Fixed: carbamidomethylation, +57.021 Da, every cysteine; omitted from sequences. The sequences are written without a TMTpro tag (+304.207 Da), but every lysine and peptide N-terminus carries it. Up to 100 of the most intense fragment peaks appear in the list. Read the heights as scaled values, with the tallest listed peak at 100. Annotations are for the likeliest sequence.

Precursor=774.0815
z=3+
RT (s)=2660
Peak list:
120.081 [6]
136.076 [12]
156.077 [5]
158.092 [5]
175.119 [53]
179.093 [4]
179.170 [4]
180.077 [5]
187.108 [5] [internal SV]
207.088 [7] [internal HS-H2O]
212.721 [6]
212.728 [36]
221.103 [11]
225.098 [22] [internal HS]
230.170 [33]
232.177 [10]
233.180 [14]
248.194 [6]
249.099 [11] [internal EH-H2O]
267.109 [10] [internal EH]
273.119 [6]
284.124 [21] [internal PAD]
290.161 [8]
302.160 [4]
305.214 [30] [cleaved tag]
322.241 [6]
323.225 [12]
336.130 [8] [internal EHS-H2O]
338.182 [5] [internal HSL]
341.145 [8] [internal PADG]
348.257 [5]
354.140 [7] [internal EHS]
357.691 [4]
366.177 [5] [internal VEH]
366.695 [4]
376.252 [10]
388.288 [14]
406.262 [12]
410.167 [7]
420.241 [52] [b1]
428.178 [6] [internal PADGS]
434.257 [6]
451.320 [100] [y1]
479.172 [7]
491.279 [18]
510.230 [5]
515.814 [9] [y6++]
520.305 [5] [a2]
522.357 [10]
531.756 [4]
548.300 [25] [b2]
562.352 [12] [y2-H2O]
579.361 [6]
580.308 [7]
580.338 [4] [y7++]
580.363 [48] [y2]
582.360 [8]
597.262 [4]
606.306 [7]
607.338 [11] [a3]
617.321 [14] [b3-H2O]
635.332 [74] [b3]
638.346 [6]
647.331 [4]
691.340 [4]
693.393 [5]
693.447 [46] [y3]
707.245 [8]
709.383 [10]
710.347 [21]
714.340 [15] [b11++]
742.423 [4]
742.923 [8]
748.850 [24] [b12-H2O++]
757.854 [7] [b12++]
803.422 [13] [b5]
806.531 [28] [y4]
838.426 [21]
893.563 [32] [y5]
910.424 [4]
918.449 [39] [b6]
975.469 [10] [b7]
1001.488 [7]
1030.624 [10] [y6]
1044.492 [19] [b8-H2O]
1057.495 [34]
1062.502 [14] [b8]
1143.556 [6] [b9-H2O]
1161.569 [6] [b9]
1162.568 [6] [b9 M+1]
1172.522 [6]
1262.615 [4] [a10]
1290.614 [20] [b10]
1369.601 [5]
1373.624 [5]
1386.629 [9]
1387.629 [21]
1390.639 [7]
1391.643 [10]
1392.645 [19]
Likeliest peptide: DQSPADGSVEHSLLEK (99%)
Modified residues: only the fixed ones
Molecular formula: C87[13C]14H164N22[15N]4O35
Calculated mass: 2319.2203 Da
Mass error: +1.0 ppm
Matched intensity: 57%
Bond coverage: 14 of 15
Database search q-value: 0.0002
Organism: Rattus norvegicus
Observed mass: 2319.223 Da
Another precursor seems to contribute: ADFAEYASVDR (2+), giving y1 175.119, b2 491.279, b3 638.346, b4 709.383, y6 710.347, b5 838.426, y8 910.424, b6 1001.488, y9 1057.495, y10 1172.522

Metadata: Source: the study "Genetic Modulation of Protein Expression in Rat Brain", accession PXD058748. Sample: Rattus norvegicus. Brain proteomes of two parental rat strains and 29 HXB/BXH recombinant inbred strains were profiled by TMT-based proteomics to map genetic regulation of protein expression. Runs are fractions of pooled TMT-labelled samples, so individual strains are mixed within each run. Sample conditions: material: whole brain. Proteins were subjected to digestion with trypsin. Mass spectrometer: Orbitrap Fusion. Fragmentation method: HCD.